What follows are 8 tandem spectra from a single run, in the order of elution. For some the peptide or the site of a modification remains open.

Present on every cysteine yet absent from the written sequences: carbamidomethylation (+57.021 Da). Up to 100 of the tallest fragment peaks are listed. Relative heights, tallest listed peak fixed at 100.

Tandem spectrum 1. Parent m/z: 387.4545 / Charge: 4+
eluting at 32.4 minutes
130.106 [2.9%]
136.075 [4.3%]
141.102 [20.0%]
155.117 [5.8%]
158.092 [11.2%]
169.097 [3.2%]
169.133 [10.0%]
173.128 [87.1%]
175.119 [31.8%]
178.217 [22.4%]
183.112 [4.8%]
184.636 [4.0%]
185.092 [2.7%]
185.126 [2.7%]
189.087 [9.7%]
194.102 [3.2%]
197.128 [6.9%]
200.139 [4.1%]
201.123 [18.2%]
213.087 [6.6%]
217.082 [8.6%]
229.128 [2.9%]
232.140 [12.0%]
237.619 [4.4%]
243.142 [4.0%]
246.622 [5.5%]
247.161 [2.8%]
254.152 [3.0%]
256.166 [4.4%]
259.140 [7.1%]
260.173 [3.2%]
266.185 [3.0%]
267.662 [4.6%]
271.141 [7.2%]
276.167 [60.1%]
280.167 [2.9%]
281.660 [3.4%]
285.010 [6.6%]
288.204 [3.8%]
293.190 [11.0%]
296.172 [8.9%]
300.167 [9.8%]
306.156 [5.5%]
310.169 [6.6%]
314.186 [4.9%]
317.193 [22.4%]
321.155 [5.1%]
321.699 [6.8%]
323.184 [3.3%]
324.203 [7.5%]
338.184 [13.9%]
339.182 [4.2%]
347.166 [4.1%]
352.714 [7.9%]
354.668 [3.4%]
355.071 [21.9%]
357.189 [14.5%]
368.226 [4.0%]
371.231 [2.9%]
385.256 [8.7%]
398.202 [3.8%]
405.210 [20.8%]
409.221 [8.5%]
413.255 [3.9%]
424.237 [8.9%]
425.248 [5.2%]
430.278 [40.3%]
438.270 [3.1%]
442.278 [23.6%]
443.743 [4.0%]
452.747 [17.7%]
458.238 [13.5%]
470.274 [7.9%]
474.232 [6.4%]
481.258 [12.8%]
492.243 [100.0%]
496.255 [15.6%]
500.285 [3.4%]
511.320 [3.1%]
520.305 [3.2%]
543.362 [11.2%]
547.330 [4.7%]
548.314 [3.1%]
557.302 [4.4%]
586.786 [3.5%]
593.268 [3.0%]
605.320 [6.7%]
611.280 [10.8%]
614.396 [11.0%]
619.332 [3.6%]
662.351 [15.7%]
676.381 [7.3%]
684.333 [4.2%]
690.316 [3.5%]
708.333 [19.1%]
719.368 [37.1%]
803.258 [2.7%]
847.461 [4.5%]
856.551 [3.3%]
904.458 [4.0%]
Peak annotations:
175.12  y1
338.18  y2
409.22  y3
496.26  y4
611.28  y5
708.33  y6
354.67  y6++
314.19  b2
605.32  b11++
458.24  b12+++
158.09  y1-NH3
321.16  y2-NH3
593.27  y5-H2O
690.32  y6-H2O
296.17  b2-H2O
136.08  Imm-Y
Proposed peptides: {"AK(gg)PVNSKPDSAYR": "55%", "AKPVNSK(gg)PDSAYR": "45%"}
Too few site-determining ions to place the modification firmly.
Protein match: Fatty acid CoA ligase Acsl3 (ACSL3, O95573); Position in protein: 57-69; Neutral mass: 1545.789 Da

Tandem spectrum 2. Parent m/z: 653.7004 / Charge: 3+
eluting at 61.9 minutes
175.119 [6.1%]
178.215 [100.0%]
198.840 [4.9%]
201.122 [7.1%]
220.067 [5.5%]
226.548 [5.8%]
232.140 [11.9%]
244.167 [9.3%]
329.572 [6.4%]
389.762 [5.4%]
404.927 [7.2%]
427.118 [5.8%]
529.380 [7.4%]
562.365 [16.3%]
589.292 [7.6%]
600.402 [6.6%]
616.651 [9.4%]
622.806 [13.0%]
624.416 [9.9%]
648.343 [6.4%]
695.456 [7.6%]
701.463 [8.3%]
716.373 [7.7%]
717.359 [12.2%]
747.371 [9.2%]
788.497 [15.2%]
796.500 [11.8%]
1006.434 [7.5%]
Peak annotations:
244.17  y2
624.42  y6
695.46  y7
796.50  y8
Proposed peptides: {"ALK(gg)MHGGGPTVTAGLPLPK": "60%"}
Neutral mass: 1958.079 Da

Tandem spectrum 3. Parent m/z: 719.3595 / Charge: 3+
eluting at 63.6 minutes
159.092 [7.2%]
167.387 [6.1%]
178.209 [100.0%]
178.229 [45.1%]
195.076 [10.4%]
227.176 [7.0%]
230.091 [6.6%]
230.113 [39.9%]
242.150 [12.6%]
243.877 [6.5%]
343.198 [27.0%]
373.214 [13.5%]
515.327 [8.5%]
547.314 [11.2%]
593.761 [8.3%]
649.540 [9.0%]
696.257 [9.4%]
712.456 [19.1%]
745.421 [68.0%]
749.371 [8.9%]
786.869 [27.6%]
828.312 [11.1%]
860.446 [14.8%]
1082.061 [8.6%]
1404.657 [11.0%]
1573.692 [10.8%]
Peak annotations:
745.42  y6
373.21  y6++
860.45  y7
786.87  y13++
230.11  b2
343.20  b3
227.18  internal LL
242.15  internal QL
159.09  Imm-W
Proposed peptides: {"TQLLQPADENWDPTGTK(gg)K": "80%", "TQLLQPADENWDPTGTKK(gg)": "10%"}
Too few site-determining ions to place the modification firmly.
Neutral mass: 2155.057 Da

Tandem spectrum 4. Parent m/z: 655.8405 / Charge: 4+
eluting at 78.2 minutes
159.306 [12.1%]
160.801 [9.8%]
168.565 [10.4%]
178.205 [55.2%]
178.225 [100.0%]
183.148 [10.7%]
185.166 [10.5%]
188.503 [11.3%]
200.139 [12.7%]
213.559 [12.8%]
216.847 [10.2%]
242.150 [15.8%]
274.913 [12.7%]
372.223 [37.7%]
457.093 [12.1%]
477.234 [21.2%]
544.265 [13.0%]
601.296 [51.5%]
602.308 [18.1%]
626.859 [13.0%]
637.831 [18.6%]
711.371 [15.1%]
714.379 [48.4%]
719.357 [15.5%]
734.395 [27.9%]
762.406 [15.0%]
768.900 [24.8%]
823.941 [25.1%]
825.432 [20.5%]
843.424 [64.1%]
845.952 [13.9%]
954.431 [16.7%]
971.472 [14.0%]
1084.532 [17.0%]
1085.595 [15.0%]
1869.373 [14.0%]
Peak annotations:
372.22  y4
601.30  y6
714.38  y7
843.42  y8
971.47  y9
544.27  b5
637.83  b10++
719.36  b11++
768.90  b12++
825.43  b13++
200.14  y2-H2O
477.23  y9-H2O++
242.15  internal LQ
Proposed peptides: {"DKNSVNFK(gg)NIYVLQELDNPGAK": "70%", "DK(gg)NSVNFKNIYVLQELDNPGAK": "20%"}
Too few site-determining ions to place the modification firmly.
Protein match: X-ray repair cross-complementing protein 6 (XRCC6, P12956); Position in protein: 93-114; Neutral mass: 2619.333 Da

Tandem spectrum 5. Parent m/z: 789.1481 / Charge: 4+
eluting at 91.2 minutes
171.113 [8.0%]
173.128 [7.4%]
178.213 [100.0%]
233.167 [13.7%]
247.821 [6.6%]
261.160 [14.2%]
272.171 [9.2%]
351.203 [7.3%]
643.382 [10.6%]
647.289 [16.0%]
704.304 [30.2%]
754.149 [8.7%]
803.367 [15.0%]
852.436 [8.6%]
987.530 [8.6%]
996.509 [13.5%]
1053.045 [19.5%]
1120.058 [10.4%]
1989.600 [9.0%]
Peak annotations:
647.29  y6
704.30  y7
803.37  y8
171.11  b2
Proposed peptides: {"GLDYFKPWLSSDTK(gg)QPFILVGPEGCGK": "30%", "GLDYFK(gg)PWLSSDTKQPFILVGPEGCGK": "25%"}
Too few site-determining ions to place the modification firmly.
Neutral mass: 3152.563 Da

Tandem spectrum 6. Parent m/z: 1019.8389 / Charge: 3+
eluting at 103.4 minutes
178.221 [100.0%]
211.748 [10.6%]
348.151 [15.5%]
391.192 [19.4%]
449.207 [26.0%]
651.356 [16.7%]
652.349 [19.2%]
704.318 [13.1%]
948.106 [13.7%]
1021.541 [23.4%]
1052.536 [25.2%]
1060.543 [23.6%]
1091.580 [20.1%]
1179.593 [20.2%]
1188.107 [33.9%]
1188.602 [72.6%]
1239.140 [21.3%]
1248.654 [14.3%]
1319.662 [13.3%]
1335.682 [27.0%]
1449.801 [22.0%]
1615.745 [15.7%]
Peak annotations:
391.19  y3
651.36  y5
1021.54  y7
1248.65  y9
1335.68  y10
1060.54  y17++
1188.11  y20++
1179.59  y20-NH3++
1188.60  y20++ isotope
Proposed peptides: {"YAPSYTPSAPMDTNLLSNIQK(gg)LFSER": "90%"}
PTMs: a diglycine remnant of ubiquitin on K21; Elemental formula: C135H209N35O44S; Precursor mass error: +1.2 ppm; Protein match: Vacuolar protein sorting-associated protein 51 homolog (VPS51, Q9UID3); Position in protein: 660-685; Neutral mass: 3056.495 Da; Residues whose order the peaks leave open: Y1-T6, P7-A9, P10-L16, N18-I19, Q20-K21, L22-F23, S24-R26

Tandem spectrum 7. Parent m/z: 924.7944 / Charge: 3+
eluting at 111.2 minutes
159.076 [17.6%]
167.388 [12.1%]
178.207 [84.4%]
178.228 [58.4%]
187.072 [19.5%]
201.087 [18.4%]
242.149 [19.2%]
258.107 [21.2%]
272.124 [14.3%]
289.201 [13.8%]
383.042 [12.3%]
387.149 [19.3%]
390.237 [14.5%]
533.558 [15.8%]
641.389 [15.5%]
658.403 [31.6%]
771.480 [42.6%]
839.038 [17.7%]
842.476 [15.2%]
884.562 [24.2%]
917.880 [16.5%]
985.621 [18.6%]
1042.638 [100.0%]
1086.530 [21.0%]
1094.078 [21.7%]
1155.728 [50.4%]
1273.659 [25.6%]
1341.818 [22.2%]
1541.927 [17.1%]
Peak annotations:
658.40  y4
771.48  y5
884.56  y6
985.62  y7
1042.64  y8
1155.73  y9
1341.82  y11
1541.93  y13
187.07  b2
258.11  b3
387.15  b4
159.08  a2
201.09  internal EA
242.15  internal LQ
272.12  internal AEA
Proposed peptides: {"GEAEAEAEEWEAESVLGTLLQK(gg)LR": "90%"}
PTMs: a diglycine remnant of ubiquitin on K22; Elemental formula: C119H190N32O44; Precursor mass error: +0.0 ppm; Protein match: Dual specificity protein phosphatase 9 (DUSP9, Q99956); Position in protein: 91-114; Neutral mass: 2771.361 Da; Residues whose order the peaks leave open: G1-E2, A5-E11, A12-E13, S14-V15, Q21-R24

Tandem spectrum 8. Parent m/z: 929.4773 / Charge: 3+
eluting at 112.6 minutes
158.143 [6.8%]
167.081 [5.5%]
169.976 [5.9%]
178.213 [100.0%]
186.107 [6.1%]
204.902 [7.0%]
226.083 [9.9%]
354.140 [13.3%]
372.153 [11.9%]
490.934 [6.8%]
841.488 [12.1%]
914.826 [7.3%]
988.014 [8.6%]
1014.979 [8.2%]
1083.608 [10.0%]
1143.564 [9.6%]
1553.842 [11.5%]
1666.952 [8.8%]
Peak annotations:
841.49  y7
1083.61  y8
1553.84  y12
372.15  b3
226.08  b2-H2O
354.14  b3-H2O
Proposed peptides: {"ENQLQLSCFINQEVK(gg)YLFTGLK": "60%"}
Neutral mass: 2785.410 Da

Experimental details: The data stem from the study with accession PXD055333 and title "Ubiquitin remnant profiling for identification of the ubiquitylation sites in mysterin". The biological material was derived from Homo sapiens. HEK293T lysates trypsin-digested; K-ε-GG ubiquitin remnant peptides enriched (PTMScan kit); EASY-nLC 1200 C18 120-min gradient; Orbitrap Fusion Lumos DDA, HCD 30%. Recorded for this sample: strain: HEK293T; material: cells; genotype: mysterin RING finger mutant (H4014N) overexpression; extract: K-ε-GG ubiquitin remnant peptide enrichment. Cleavage enzyme: trypsin. Instrument: Orbitrap Fusion Lumos, HCD.